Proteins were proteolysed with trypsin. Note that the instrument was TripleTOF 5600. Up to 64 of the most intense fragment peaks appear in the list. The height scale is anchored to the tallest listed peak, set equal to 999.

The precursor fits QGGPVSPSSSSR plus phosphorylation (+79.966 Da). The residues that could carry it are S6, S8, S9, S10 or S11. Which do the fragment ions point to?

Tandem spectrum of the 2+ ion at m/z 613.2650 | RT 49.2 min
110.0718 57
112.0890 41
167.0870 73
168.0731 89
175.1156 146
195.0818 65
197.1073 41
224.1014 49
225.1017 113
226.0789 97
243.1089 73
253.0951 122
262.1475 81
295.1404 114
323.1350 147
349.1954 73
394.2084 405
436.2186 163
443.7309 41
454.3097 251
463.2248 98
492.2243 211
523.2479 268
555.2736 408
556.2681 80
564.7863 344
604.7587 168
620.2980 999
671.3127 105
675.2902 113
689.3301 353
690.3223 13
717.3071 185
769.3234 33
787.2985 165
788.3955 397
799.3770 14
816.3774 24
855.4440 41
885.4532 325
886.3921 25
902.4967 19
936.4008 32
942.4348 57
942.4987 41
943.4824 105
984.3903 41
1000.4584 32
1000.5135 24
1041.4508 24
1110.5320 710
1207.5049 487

There is a fit between y5 at 523.2479 and y6 at 620.2980 and S6, and none between y5 at 523.2479 and y6 at 620.2980 and S8. Looking at y4 at 436.2186, y5 at 523.2479 and y6 at 620.2980, the match is with S6, not with S9. For y4 at 436.2186, y5 at 523.2479 and y6 at 620.2980, S6 gives a match and placement on S10 gives none. The peptide is QGGPVS(ph)PSSSSR; the site is S6.

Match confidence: 99%
Explained peaks:
y1	175.1156
b3-H2O	225.1017
b3-NH3	226.0789
b3	243.1089
y2	262.1475
b4-NH3	323.1350
y4	436.2186
y5	523.2479
precursor-NH3++	604.7587
y6	620.2980
y7-H3PO4	689.3301
y7	787.2985
y8-H3PO4	788.3955
y9-H3PO4	885.4532